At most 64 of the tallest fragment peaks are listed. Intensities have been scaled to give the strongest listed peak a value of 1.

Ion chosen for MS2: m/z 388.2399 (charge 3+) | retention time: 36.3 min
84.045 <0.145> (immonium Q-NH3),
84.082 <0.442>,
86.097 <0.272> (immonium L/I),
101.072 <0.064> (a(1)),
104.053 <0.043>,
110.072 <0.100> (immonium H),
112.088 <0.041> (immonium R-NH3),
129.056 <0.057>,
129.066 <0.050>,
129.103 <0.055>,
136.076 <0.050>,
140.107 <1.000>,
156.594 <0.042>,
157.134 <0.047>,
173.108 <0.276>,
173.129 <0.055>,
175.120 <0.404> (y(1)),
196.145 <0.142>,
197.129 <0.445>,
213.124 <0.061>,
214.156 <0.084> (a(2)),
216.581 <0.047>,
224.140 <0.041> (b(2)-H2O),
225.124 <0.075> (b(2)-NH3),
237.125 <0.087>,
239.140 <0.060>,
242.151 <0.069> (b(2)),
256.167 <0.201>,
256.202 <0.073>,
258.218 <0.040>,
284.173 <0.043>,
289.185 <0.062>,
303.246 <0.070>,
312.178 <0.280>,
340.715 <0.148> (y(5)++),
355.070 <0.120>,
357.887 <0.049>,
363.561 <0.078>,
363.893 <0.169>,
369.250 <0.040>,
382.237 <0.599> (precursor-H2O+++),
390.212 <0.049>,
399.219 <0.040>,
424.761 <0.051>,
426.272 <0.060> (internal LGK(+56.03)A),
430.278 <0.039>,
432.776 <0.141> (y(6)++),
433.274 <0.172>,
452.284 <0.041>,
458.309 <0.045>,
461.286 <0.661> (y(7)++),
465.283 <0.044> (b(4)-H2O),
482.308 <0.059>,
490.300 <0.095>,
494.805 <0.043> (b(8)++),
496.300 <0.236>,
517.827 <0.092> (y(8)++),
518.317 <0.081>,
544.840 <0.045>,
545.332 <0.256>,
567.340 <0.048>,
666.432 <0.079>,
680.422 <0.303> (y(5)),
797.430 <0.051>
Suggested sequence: QLGK(+56.03)AHLK(+56.03)R
Posterior probability: 0.90
PTMs: propionylation on K4 and propionylation on K8
Elemental formula: C52H91N17O13
Error: -0.3 ppm
Share of listed intensity explained: 38%
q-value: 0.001
Observed mass: 1161.698 Da
Residues whose order the peaks leave open: A5-K8

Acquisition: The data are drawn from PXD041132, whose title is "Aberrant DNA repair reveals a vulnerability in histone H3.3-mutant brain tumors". Origin (species): Homo sapiens. Experimental condition: strain: U2OS; material: cells (histone gel bands from total extract). Proteolytic enzyme: trypsin. Instrument: Q Exactive HF, HCD.